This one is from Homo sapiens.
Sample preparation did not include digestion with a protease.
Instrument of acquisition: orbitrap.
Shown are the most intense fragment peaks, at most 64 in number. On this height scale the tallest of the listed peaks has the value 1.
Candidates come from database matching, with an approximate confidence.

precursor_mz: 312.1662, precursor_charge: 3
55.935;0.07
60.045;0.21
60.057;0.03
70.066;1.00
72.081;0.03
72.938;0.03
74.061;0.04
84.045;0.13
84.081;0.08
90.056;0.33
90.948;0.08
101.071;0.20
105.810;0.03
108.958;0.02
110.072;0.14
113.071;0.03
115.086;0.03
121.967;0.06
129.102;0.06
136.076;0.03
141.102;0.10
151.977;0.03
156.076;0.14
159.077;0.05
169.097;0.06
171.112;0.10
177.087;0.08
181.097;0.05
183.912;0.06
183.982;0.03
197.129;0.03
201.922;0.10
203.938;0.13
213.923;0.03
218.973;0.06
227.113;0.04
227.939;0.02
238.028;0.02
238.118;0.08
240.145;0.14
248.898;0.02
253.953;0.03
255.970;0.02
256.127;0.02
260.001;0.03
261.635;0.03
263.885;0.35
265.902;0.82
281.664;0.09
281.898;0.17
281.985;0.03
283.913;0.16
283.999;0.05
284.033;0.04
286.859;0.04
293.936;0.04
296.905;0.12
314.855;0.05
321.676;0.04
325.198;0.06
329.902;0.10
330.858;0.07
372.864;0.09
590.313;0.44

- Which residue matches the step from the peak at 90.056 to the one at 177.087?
  It works out to 87.031, which fits serine (S) (residue mass 87.032).

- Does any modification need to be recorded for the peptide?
  No, none.

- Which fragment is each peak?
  {"90.056": "y1 +A", "177.087": "y2 +S", "169.097": "b2 +AP", "325.198": "b3 +R", "590.313": "b5 +HQ", "159.077": "y2-H2O", "141.102": "a2", "238.118": "int PAS-H2O", "256.127": "int PAS", "60.045": "imm S", "70.066": "imm P", "84.045": "imm Q-NH3", "101.071": "imm Q", "110.072": "imm H"}

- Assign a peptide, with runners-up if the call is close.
  APRHQPASA, probable, 95%

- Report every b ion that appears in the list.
  b2, b3 and b5.

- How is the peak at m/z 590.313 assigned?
  That peak, m/z 590.313, is b5: the first 5 residues (APRHQ), charge 1+.

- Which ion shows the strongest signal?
  m/z 70.066 is assigned as imm P, that is, the immonium ion of proline.